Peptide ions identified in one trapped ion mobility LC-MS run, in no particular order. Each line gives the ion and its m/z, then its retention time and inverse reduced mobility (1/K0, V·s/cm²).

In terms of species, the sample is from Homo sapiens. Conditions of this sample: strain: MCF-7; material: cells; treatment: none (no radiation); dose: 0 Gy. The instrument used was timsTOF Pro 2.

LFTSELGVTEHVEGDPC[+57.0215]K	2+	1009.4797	37.9	1.224
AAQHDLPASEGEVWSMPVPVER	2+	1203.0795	51.8	1.284
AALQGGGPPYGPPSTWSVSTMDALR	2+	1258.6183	66.3	1.323
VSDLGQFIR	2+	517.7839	35.6	0.857
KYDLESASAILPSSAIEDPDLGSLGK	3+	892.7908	68.0	1.006
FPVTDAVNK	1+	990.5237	17.3	1.102
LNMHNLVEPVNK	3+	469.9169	24.9	0.804
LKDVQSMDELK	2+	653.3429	15.7	0.994
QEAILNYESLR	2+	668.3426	37.7	0.978
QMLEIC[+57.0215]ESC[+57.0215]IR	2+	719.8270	35.4	1.010
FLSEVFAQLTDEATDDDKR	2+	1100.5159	69.9	1.350
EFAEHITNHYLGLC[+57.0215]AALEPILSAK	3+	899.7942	69.7	1.039
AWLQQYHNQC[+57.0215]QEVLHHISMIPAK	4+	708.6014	47.4	1.000
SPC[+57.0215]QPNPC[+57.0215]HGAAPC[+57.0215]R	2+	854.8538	5.6	1.057
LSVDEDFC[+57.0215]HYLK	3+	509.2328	44.1	0.796
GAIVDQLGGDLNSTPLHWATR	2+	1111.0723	63.3	1.283
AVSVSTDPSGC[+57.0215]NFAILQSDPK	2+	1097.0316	48.1	1.220
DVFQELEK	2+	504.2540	37.9	0.876
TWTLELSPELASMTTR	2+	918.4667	73.0	1.153
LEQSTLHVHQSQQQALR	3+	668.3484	8.1	0.918
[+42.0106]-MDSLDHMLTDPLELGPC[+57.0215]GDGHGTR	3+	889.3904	78.6	1.014
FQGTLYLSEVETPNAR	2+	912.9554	48.1	1.152
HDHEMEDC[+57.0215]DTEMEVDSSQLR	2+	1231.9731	22.0	1.235
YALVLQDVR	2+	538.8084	37.3	0.895
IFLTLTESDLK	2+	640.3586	54.6	0.994
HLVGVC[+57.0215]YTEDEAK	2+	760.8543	16.9	1.041
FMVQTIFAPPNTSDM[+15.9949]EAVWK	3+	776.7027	73.3	0.920
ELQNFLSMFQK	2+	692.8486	71.6	0.994
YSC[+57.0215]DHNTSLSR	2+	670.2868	4.3	0.950
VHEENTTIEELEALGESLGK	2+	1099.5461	70.1	1.235